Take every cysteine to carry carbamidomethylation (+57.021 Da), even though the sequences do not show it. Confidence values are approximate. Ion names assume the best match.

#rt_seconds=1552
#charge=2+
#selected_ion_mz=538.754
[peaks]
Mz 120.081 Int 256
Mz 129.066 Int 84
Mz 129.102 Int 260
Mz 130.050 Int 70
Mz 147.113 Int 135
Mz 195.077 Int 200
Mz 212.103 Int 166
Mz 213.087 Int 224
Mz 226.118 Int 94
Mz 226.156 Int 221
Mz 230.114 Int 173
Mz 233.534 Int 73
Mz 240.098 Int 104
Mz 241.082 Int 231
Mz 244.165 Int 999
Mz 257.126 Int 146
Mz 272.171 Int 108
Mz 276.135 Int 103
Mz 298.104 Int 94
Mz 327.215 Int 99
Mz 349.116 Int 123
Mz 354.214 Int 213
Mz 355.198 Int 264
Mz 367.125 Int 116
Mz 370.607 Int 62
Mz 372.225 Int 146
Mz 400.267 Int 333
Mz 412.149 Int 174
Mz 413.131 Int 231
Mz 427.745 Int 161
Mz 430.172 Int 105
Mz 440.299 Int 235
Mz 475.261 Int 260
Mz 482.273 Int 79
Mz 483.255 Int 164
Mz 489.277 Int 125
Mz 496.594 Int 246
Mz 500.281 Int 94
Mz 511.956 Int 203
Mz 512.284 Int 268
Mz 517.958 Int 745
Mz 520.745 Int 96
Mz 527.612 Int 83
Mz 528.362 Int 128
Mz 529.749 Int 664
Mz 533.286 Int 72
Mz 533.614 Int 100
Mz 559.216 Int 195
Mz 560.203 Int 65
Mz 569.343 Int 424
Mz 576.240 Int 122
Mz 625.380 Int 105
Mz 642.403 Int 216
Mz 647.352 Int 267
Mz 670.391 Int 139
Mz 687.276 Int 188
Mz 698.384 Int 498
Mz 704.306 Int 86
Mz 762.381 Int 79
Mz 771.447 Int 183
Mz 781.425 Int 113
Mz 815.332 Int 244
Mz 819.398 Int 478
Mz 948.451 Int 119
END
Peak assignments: 147.113 y1 +K, 244.165 y2 +P, 372.225 y3 +Q, 500.281 y4 +Q, 647.352 y5 +F, 762.381 y6 +D, 819.398 y7 +G, 948.451 y8 +E, 129.102 y1-H2O, 226.156 y2-H2O, 354.214 y3-H2O, 355.198 y3-NH3, 482.273 y4-H2O, 483.255 y4-NH3, 240.098 b2-H2O, 241.082 b2-NH3, 298.104 b3-NH3, 412.149 b4-H2O, 413.131 b4-NH3, 559.216 b5-H2O, 560.203 b5-NH3, 687.276 b6-H2O, 815.332 b7-H2O, 230.114 a2, 529.749 precursor-H2O++, 226.118 int QP, 257.126 int QQ, 276.135 int FQ, 120.081 Imm-F
Best candidate: QEGDFQQPK
Match confidence: very strong, 99%
Modifications: none
Calculated monoisotopic mass: 1075.4934 Da
Explained intensity: 50%
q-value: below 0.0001
From protein: Titin isoform X1 (LOC113495447, A0A7E5VNR1)
Organism: Trichoplusia ni
Residues whose order the peaks leave open: none

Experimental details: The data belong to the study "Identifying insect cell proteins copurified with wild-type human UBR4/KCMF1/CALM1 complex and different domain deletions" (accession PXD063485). The sample was taken from Trichoplusia ni. Sample conditions: strain: High Five cells; material: purified recombinant human UBR4/KCMF1/CALM1 complex with copurified insect proteins; extract: HisTrap affinity and size-exclusion purification. The protease here was trypsin. Acquired on Orbitrap Exploris 480 with HCD.